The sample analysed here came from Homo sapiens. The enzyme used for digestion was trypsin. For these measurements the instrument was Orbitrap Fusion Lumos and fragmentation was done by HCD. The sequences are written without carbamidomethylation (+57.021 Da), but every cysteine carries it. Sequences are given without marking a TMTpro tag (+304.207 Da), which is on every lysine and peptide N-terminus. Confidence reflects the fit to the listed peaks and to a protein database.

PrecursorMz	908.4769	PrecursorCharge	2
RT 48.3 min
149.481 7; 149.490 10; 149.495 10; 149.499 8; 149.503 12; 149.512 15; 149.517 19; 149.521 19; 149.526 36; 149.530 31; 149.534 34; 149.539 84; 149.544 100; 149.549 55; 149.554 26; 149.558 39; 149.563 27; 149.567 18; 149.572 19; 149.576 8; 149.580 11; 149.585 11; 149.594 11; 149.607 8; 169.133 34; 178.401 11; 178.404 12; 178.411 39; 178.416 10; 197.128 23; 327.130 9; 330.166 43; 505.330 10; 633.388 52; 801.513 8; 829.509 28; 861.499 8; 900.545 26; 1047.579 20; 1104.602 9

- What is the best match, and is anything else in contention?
  TVQPVAM[Oxidation]GPDGLPVD, probability 99%

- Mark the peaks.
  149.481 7 ?; 149.490 10 ?; 149.495 10 ?; 149.499 8 ?; 149.503 12 ?; 149.512 15 ?; 149.517 19 ?; 149.521 19 ?; 149.526 36 ?; 149.530 31 ?; 149.534 34 ?; 149.539 84 ?; 149.544 100 ?; 149.549 55 ?; 149.554 26 ?; 149.558 39 ?; 149.563 27 ?; 149.567 18 ?; 149.572 19 ?; 149.576 8 ?; 149.580 11 ?; 149.585 11 ?; 149.594 11 ?; 149.607 8 ?; 169.133 34 ?; 178.401 11 ?; 178.404 12 ?; 178.411 39 ?; 178.416 10 ?; 197.128 23 ?; 327.130 9 ?; 330.166 43 y3; 505.330 10 b2; 633.388 52 b3; 801.513 8 a5; 829.509 28 b5; 861.499 8 ?; 900.545 26 b6; 1047.579 20 b7; 1104.602 9 b8

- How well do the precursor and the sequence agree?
  Against the calculated m/z of 908.4777, the error is -0.9 ppm.

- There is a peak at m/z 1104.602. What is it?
  The annotation at m/z 1104.602 is b8, which stands for the first 8 residues (TVQPVAMG), charge 1+.